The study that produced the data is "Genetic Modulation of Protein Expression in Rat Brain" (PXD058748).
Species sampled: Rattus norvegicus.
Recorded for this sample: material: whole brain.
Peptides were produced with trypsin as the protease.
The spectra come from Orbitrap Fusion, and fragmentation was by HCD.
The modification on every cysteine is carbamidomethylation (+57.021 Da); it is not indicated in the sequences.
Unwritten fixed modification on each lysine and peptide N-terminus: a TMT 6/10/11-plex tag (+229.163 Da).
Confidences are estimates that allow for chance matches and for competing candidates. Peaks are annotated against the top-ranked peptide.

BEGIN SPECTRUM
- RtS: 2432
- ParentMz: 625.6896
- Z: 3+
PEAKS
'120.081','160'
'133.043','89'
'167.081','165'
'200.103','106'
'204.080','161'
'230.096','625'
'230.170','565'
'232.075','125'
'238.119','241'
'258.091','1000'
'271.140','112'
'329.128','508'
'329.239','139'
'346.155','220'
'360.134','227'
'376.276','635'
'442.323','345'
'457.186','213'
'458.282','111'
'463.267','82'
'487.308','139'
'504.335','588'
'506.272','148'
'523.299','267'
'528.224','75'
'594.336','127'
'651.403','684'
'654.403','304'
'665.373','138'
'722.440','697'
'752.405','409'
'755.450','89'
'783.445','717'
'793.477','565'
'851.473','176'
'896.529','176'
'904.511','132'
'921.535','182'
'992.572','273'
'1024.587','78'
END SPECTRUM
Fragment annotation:
523.299 y5
594.336 y6
665.373 y7
752.405 y8
851.473 y9
329.239 b1
442.323 b2
654.403 b4
783.445 b5
896.529 b6
1024.587 b7
506.272 y5-NH3
755.450 a5
230.170 intact tag
ID: VLPDELQVSAAPPGPR, 0.99
Formula: C81[13C]4H140N21[15N]O25; Error: +0.3 ppm; Share of listed intensity explained: 31%; Bonds covered: 10 of 15